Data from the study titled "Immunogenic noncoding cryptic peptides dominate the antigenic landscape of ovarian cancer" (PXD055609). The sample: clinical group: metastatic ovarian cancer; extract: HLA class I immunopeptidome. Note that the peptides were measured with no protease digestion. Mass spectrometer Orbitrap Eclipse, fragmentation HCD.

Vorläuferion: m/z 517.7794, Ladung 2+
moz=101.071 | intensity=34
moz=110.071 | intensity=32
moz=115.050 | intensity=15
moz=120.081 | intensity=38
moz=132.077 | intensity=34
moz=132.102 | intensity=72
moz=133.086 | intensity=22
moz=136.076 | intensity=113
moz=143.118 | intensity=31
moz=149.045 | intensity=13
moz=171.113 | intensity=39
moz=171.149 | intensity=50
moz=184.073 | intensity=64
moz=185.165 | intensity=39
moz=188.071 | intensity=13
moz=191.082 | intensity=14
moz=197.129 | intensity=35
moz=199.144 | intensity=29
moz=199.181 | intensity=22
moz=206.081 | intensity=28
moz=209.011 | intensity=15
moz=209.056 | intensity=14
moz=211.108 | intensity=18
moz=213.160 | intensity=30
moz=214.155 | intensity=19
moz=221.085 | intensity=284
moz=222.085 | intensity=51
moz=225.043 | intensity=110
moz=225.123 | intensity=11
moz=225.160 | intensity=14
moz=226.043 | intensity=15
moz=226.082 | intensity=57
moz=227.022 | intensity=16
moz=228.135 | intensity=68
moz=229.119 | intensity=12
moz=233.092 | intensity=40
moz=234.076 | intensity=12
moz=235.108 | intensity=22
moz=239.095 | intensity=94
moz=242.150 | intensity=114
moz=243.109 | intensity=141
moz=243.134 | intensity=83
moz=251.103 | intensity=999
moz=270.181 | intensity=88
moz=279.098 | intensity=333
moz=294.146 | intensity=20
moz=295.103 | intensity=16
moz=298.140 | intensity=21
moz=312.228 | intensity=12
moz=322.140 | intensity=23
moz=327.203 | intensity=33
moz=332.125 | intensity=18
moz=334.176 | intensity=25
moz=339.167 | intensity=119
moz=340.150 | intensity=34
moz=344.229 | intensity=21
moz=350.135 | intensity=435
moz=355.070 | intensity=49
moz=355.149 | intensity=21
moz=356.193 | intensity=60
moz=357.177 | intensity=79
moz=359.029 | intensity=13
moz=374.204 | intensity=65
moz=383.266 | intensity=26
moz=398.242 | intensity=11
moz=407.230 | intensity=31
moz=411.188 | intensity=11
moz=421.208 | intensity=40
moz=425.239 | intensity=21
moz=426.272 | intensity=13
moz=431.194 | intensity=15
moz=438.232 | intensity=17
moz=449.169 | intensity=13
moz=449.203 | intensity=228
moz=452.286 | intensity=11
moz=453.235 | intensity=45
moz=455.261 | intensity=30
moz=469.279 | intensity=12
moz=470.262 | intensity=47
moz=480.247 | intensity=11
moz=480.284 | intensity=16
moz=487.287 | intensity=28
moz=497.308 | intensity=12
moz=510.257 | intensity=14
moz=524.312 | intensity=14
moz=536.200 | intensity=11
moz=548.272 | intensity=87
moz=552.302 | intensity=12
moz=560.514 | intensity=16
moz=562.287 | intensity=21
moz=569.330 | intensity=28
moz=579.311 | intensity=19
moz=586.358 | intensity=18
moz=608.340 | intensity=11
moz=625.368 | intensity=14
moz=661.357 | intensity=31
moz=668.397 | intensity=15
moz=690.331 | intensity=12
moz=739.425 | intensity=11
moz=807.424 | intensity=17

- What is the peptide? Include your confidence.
  DYAVVLNQL
Conf.: 0.99

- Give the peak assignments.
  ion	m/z
Q immonium	101.071
y1	132.102
Y immonium	136.076
internal AV-CO	143.118
internal AV	171.113
internal VV-CO	171.149
internal VL-CO	185.165
internal VV	199.144
internal VL	213.160
internal LN	228.135
internal YA	235.108
y2-H2O	242.150
internal NQ	243.109
y2-NH3	243.134
a2	251.103
internal AVV	270.181
b2	279.098
internal VVL	312.228
a3	322.140
internal VLN	327.203
b3-H2O	332.125
internal YAV	334.176
b3	350.135
y3-H2O	356.193
y3-NH3	357.177
y3	374.204
internal AVVL	383.266
a4	421.208
internal VVLN	426.272
b4-H2O	431.194
b4	449.203
internal VLNQ	455.261
y4-H2O	469.279
y4-NH3	470.262
y4	487.287
b5	548.272
y5-NH3	569.330
y5	586.358
b6	661.357
y6-NH3	668.397

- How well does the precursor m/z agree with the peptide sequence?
  Referenced to the computed m/z of 517.7795, the error is -0.2 ppm.

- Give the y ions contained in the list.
  y1, y3, y4 and y5.

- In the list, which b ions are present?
  b2, b3, b4, b5 and b6.